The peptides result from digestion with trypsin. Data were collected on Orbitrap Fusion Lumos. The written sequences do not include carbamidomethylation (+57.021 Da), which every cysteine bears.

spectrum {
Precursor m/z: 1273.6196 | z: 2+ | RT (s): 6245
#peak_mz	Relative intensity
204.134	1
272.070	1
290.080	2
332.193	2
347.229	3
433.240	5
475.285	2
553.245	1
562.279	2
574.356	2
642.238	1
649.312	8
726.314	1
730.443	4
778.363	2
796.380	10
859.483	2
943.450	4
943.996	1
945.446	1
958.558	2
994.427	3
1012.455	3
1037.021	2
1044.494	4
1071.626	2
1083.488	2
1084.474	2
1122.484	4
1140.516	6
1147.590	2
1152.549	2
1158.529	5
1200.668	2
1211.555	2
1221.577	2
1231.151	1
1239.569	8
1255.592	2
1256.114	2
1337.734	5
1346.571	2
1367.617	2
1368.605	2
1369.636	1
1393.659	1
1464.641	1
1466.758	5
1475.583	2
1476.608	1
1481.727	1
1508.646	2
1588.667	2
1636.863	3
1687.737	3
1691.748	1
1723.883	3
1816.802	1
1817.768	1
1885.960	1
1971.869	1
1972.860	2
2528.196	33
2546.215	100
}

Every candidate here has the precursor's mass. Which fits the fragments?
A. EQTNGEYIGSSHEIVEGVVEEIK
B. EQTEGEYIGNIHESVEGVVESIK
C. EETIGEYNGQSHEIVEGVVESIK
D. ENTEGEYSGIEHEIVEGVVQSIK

ENTEGEYSGIEHEIVEGVVQSIK, listed as D. Looking at matched b and y ions, we get 0 for A, 2 for B, 2 for C and 19 for D.

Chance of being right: 99%
Ion assignments:
y3	347.229
y4	475.285
y5	574.356
b6-H2O	642.238
y7	730.443
y8	859.483
y17++	943.996
y9	958.558
y19++	1037.021
y10	1071.626
y11	1200.668
y12	1337.734
b12	1346.571
y13	1466.758
b13	1475.583
b14	1588.667
y15	1636.863
b15	1687.737
y16	1723.883
b16	1816.802
b18	1972.860
p	2546.215